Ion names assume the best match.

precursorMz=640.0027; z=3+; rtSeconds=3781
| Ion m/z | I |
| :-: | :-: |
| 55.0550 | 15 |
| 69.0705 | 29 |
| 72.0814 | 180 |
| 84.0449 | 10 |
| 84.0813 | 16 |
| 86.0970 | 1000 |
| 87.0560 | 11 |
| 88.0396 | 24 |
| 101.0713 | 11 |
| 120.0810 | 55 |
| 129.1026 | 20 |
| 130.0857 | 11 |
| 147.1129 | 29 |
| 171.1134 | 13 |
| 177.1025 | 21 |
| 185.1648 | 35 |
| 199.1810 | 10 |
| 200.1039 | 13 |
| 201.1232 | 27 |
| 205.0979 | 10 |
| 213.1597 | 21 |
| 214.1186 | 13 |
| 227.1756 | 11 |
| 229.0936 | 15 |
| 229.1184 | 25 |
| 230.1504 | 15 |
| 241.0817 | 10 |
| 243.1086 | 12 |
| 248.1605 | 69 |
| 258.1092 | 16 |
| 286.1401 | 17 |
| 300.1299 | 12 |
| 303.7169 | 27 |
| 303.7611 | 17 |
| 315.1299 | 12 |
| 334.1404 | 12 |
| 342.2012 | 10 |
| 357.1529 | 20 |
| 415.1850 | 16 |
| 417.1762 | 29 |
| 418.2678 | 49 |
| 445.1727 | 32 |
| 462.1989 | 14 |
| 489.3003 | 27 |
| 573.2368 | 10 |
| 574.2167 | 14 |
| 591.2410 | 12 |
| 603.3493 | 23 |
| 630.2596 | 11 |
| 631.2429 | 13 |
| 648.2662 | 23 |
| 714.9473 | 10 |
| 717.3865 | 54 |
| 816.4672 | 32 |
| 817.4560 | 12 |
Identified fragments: 147.11 y_1, 248.16 y_2, 418.27 y_4, 489.30 y_5, 603.35 y_6, 717.39 y_7, 816.47 y_8, 258.11 b_2, 315.13 b_3, 462.20 b_4, 591.24 b_5, 648.27 b_6, 129.10 y_1-H2O, 130.09 y_1-NH3, 230.15 y_2-H2O, 201.12 y_4-NH3++, 241.08 b_2-NH3, 445.17 b_4-NH3, 573.24 b_5-H2O, 574.22 b_5-NH3, 630.26 b_6-H2O, 631.24 b_6-NH3, 101.07 a_1, 171.11 internal-GI, 177.10 internal-GF-CO, 185.16 internal-LV-CO, 199.18 internal-IL-CO, 205.10 internal-GF, 213.16 internal-LV, 214.12 internal-VN, 227.18 internal-IL, 229.09 internal-NN, 229.12 internal-ID, 243.11 internal-NAG, 286.14 internal-GID, 300.13 internal-NNA, 334.14 internal-EGF, 342.20 internal-IDI, 357.15 internal-NNAG, 415.19 internal-EGID, 72.08 imm V, 84.04 imm E-H2O, 84.08 imm K-NH3, 86.10 imm L/I, 87.06 imm N, 88.04 imm D, 120.08 imm F
Assignment: QEGFEGIDILVNNAGITK (confident, 99%)
PTMs: none
Elemental formula: C84H136N22O29
Precursor mass error: +1.0 ppm
Explained intensity: 93%
Bond coverage: 12 of 17
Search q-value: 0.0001
Observed mass: 1916.986 Da
Order taken from the database: Q1-E2, I7-L10, G15-I16

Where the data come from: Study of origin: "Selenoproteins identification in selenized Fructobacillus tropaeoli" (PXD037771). The material is from Fructobacillus tropaeoli. Digest: trypsin. Instrument: Q Exactive HF, HCD.